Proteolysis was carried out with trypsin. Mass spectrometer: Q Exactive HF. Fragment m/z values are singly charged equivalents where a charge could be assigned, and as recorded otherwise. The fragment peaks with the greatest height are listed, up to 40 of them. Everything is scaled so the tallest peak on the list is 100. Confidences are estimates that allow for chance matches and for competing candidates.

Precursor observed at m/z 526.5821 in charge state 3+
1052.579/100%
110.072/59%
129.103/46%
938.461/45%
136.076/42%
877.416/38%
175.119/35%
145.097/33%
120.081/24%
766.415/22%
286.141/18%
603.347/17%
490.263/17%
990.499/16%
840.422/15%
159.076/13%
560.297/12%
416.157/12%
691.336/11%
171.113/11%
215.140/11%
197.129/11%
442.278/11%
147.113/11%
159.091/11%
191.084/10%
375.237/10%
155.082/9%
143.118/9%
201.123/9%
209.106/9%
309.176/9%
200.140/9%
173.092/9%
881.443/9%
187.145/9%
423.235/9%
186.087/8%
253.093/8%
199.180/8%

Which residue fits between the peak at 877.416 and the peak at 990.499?
Difference 113.083, in line with leucine or isoleucine (L/I) (residue mass 113.084).

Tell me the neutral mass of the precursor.
1576.724 Da, the result of (m/z minus 1.00728) times 3.

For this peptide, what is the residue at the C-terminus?
Arginine, R.

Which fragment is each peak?
175.119 y_1 +R
423.235 y_3 +FT
560.297 y_4 +H
691.336 y_5 +M
877.416 y_6 +W
990.499 y_7 +L
173.092 b_2 +TA
155.082 b_2-H2O
145.097 a_2
416.157 int. YDH
110.072 H immonium
120.081 F immonium
136.076 Y immonium
159.091 W immonium

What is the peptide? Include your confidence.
{"TAYDHLWMHFTR": "firm, 99%"}

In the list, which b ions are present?
b2.

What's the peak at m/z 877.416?
The peak at m/z 877.416 comes from y_6, that is, the last 6 residues (WMHFTR), charge 1+.

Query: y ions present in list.
y1, y3, y4, y5, y6 and y7.

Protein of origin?
Taurine--pyruvate aminotransferase (tpa1, A0ABY3YX91), residues 8 to 19.